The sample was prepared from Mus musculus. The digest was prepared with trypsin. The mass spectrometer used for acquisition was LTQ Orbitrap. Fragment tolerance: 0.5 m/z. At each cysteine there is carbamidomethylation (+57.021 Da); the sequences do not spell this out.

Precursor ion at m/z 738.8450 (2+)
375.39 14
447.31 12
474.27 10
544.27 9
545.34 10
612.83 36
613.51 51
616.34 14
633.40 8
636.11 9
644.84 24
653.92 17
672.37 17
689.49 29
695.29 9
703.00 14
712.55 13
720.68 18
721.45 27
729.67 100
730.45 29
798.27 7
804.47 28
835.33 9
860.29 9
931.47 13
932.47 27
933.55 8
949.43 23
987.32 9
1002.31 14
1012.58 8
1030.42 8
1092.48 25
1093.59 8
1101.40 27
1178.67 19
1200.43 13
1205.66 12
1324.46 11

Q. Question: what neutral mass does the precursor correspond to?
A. Multiplying (m/z − 1.00728) by 2 gives a neutral mass of 1475.675 Da.

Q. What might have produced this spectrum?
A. GLQTQNSDWYMK[+6.0201]
ID confidence: confident, 99%

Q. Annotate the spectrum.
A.
- 447.31: y3
- 616.34: y4-NH3
- 633.40: y4
- 653.92: y10++
- 712.55: b7-NH3
- 835.33: y6
- 931.47: y7-H2O
- 932.47: y7-NH3
- 933.55: y7-NH3 iso1
- 949.43: y7
- 1012.58: b9-H2O
- 1030.42: b9
- 1178.67: y9
- 1324.46: b11